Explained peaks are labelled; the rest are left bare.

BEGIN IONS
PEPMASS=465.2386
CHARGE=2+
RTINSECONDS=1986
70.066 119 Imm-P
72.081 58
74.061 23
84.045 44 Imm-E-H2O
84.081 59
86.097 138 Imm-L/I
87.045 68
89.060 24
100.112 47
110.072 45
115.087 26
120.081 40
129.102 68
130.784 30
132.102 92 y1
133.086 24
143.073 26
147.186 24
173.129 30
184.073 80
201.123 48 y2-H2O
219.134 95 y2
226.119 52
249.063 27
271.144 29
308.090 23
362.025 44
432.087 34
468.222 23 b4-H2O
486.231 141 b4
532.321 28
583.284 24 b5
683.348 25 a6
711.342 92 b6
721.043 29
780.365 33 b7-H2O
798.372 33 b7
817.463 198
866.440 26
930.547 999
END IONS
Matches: {"ERAEPQSL": "99%"}
Formula: C38H64N12O15; Matched intensity: 30%; Bonds covered: 4 of 7; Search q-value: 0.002; Measured neutral mass: 928.463 Da; Order not shown by the fragments: E1-E4

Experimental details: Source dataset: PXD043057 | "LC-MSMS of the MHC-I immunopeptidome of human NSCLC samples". Source organism: Homo sapiens. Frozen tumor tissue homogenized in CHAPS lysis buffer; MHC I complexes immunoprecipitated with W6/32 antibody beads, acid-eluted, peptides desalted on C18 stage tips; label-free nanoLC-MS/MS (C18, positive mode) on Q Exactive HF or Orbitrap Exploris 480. The sample: material: lung tumor tissue; clinical group: non-small cell lung carcinoma; extract: MHC class I immunoprecipitation (W6/32), eluted peptides. Proteolytic digestion was not part of the sample preparation.